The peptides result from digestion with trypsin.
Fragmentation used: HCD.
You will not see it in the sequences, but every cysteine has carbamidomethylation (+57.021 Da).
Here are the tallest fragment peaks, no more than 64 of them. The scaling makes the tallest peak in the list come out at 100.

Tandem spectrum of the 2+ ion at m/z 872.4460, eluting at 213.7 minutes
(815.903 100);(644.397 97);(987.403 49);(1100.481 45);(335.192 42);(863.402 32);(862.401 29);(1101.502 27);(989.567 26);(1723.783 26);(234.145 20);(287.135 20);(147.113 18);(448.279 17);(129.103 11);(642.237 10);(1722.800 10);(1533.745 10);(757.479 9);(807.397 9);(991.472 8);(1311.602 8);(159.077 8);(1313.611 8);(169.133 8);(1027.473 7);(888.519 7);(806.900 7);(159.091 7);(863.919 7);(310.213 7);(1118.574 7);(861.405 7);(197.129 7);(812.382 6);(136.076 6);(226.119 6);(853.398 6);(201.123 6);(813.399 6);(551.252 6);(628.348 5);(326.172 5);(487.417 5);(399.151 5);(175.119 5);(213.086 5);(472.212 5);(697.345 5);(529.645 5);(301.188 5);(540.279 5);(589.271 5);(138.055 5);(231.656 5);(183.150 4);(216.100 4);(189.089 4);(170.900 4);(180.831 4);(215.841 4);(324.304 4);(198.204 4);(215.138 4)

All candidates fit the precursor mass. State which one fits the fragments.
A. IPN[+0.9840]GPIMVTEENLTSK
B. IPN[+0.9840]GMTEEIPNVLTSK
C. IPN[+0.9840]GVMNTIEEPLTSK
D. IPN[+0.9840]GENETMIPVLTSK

D
Tally of matched b and y ions: 7 for A, 7 for B, 7 for C and 13 for D.

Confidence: 98%
Marked peaks:
| m/z | ion |
|---|---|
| 129.103 | y1-H2O |
| 147.113 | y1 |
| 169.133 | internal PV-CO |
| 183.150 | a2 |
| 197.129 | internal PV |
| 213.086 | internal PN[+0.9840] |
| 215.138 | internal LT |
| 234.145 | y2 |
| 310.213 | internal IPV |
| 326.172 | b3 |
| 335.192 | y3 |
| 399.151 | internal PN[+0.9840]GE |
| 448.279 | y4 |
| 642.237 | internal PN[+0.9840]GENE |
| 644.397 | y6 |
| 757.479 | y7 |
| 806.900 | y15-H2O++ |
| 807.397 | y15-NH3++ |
| 815.903 | y15++ |
| 863.919 | parent-NH3++ |
| 888.519 | y8 |
| 987.403 | b9 |
| 989.567 | y9 |
| 1100.481 | b10 |
| 1533.745 | y14 |